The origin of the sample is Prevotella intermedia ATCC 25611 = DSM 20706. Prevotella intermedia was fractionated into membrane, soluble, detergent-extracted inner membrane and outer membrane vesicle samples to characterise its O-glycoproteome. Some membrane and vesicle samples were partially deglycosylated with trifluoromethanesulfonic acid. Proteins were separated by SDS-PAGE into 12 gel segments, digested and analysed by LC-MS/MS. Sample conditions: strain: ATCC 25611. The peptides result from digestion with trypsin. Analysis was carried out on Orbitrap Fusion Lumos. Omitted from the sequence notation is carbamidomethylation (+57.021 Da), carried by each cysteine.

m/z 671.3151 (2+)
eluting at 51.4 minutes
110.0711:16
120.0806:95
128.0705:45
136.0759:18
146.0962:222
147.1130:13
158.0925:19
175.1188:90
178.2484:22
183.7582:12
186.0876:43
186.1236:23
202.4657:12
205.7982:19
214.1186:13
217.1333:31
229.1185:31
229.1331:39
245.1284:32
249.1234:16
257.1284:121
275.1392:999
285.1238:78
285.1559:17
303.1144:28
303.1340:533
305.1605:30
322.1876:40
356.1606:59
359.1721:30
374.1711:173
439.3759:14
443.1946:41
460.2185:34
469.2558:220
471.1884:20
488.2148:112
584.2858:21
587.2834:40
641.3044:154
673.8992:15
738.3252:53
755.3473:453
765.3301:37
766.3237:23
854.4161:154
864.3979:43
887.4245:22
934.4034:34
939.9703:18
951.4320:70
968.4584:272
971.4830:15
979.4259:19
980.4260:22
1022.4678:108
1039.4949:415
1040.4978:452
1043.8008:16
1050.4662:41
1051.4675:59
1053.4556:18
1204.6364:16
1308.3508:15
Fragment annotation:
y_1: 175.1188
y_2: 322.1876
y_3: 469.2558
y_4: 584.2858
y_5: 641.3044
y_6: 755.3473
y_7: 854.4161
y_8: 968.4584
y_9: 1039.4949
b_2: 303.1340
b_3: 374.1711
b_4: 488.2148
b_5: 587.2834
y_1-NH3: 158.0925
y_2-NH3: 305.1605
y_6-NH3: 738.3252
y_8-NH3: 951.4320
y_9-NH3: 1022.4678
b_2-H2O: 285.1238
b_3-H2O: 356.1606
b_4-NH3: 471.1884
a_1: 128.0705
a_2: 275.1392
a_4: 460.2185
internal AN: 186.0876
internal NV-CO: 186.1236
internal NV: 214.1186
internal ANV: 285.1559
F immonium: 120.0806
y_9 M+1: 1040.4978
Peptide candidates:
* (+26)-EFANVNGDFFR: 85%
Theoretical neutral mass: 1340.6149 Da
Mass error: +0.5 ppm
Intensity explained: 81%
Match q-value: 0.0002